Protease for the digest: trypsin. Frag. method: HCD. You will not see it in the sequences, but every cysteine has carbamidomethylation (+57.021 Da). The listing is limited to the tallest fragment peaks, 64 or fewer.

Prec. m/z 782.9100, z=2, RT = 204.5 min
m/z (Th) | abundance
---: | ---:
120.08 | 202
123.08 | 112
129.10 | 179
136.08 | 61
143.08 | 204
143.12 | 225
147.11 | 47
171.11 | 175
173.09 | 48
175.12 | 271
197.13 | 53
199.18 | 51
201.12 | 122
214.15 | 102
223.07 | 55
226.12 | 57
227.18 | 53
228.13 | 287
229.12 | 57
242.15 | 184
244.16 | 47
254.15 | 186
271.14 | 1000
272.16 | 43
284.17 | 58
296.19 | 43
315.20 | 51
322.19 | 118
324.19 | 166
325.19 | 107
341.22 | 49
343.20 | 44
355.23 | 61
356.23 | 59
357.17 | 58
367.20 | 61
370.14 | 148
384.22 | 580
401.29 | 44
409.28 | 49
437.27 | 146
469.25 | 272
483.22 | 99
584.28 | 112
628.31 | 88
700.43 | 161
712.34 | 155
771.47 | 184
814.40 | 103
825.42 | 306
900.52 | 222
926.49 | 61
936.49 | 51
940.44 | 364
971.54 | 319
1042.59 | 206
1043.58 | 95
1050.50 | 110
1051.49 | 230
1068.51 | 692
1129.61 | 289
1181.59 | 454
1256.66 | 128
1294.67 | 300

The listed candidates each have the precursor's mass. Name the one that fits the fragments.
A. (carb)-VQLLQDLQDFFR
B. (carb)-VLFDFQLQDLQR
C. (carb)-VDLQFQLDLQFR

The answer is A.

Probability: 99%
Marked peaks: 175.12 is y_1, 322.19 is y_2, 469.25 is y_3, 584.28 is y_4, 712.34 is y_5, 825.42 is y_6, 940.44 is y_7, 1068.51 is y_8, 1181.59 is y_9, 1294.67 is y_10, 143.08 is b_1, 271.14 is b_2, 384.22 is b_3, 1050.50 is y_8-H2O, 1051.49 is y_8-NH3, 367.20 is b_3-NH3, 356.23 is a_3, 199.18 is int(LL-CO), 201.12 is int(DL-CO), 214.15 is int(QL-CO), 227.18 is int(LL), 229.12 is int(DL), 242.15 is int(QL), 355.23 is int(QLL), 357.17 is int(LQD), 120.08 is imm(F)